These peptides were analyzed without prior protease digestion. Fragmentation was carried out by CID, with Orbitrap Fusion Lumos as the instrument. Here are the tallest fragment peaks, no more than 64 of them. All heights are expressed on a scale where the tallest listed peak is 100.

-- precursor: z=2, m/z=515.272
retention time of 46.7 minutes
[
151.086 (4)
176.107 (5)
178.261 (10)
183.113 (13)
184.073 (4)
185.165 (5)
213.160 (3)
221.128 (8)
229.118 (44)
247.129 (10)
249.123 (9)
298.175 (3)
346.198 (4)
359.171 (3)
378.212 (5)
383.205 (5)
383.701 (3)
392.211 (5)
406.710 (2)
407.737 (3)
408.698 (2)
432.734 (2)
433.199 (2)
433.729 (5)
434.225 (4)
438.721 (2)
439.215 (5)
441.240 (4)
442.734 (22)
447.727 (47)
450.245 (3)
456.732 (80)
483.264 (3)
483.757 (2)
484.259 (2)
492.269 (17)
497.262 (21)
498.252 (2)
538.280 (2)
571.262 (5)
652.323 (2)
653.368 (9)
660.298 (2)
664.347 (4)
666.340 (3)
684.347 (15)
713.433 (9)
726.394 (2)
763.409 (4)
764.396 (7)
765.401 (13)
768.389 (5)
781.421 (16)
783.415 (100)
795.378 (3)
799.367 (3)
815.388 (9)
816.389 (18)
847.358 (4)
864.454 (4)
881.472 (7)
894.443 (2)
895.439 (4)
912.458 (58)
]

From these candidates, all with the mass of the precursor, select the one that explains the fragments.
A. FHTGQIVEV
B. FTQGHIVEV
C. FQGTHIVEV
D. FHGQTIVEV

B

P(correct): 99%
Peak labels: 247.129 (y2+); 346.198 (y3+); 653.368 (y6+); 781.421 (y7+); 249.123 (b2+); 571.262 (b5+); 684.347 (b6+); 783.415 (b7+); 392.211 (b7++); 912.458 (b8+); 456.732 (b8++); 229.118 (y2-H2O+); 763.409 (y7-H2O+); 764.396 (y7-NH3+); 864.454 (y8-H2O+); 432.734 (y8-H2O++); 359.171 (b3-H2O+); 666.340 (b6-H2O+); 765.401 (b7-H2O+); 383.205 (b7-H2O++); 383.701 (b7-NH3++); 894.443 (b8-H2O+); 895.439 (b8-NH3+); 447.727 (b8-H2O++); 221.128 (a2+); 185.165 (int(IV-CO)); 213.160 (int(IV))